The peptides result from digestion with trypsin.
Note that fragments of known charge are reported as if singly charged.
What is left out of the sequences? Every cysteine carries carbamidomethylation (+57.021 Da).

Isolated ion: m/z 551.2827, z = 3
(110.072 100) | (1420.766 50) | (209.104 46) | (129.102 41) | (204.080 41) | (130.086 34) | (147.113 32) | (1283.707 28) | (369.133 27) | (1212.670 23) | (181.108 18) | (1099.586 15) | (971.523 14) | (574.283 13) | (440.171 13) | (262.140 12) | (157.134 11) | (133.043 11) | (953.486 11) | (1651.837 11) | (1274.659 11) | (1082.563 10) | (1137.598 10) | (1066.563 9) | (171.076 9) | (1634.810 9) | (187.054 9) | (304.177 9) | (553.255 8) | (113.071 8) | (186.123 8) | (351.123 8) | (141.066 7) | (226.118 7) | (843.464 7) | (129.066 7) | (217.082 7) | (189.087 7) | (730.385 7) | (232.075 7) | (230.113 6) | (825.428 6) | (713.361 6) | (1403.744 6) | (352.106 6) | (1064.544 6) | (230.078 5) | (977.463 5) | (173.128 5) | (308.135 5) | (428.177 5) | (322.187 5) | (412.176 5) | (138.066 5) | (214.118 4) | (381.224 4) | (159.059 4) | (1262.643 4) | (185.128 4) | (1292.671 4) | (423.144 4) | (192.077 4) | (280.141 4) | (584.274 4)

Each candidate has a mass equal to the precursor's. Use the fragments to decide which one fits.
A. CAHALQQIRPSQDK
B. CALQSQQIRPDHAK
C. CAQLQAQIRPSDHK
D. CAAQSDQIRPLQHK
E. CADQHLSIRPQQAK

Final answer: A, CAHALQQIRPSQDK. Matches among the b and y ions: 15 for A, 3 for B, 3 for C, 3 for D and 3 for E.

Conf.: firm
Assignments: immonium H at 110.072 | y12 at 1420.766 | internal AH at 209.104 | y1-H2O at 129.102 | a2 at 204.080 | y1-NH3 at 130.086 | y1 at 147.113 | y11 at 1283.707 | b3 at 369.133 | y10 at 1212.670 | internal AH-CO at 181.108 | y9 at 1099.586 | y8 at 971.523 | y5 at 574.283 | b4 at 440.171 | y2 at 262.140 | internal AL-CO at 157.134 | a1 at 133.043 | p at 1651.837 | y9-NH3 at 1082.563 | b5 at 553.255 | b3-H2O at 351.123 | y7 at 843.464 | y6 at 730.385 | b2 at 232.075 | y4-H2O 2+ at 230.113 | y6-NH3 at 713.361 | y12-NH3 at 1403.744 | internal PSQD at 428.177 | internal HAL at 322.187 | a4 at 412.176 | b11 at 1262.643 | internal AL at 185.128 | internal AHA at 280.141